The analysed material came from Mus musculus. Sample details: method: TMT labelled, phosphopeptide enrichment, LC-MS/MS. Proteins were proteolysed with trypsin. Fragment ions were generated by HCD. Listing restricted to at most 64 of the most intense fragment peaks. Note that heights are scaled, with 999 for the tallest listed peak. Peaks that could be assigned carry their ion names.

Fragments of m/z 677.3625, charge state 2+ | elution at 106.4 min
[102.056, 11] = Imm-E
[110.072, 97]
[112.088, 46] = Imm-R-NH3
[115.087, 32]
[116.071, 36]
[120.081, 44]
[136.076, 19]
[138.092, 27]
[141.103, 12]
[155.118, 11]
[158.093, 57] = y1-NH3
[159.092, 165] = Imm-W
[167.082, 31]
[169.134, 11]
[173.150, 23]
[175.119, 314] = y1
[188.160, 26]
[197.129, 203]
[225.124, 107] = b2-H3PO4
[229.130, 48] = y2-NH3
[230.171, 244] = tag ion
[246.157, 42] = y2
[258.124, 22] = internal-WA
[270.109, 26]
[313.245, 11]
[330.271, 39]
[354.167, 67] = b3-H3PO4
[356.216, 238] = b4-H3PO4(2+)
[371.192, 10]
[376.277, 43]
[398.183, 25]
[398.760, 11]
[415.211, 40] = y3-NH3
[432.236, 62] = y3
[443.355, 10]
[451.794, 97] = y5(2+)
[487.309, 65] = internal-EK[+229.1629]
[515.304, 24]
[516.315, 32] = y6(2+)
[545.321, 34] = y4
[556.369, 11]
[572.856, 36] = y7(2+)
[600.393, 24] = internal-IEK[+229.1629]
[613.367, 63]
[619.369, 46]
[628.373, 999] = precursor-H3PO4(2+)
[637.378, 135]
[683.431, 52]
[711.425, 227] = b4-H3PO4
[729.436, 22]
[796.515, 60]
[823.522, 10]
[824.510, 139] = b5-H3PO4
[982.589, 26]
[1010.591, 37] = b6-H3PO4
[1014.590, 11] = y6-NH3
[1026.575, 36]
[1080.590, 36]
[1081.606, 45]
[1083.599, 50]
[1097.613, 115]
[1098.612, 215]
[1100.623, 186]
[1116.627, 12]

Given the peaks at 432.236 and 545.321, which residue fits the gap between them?
The spacing of 113.085 matches leucine or isoleucine (L/I), whose residue mass is 113.084.

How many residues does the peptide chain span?
Number of residues: 8.

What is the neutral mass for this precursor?
1352.710 Da, where the mass equals 2 times (m/z − 1.00728).

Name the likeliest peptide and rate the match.
[+42.0106]-S[+79.9663]IEK[+229.1629]IWAR (confident, 99%)

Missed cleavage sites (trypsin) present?
n = 1; after K4.

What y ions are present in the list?
y1, y2, y3, y4, y5, y6 and y7.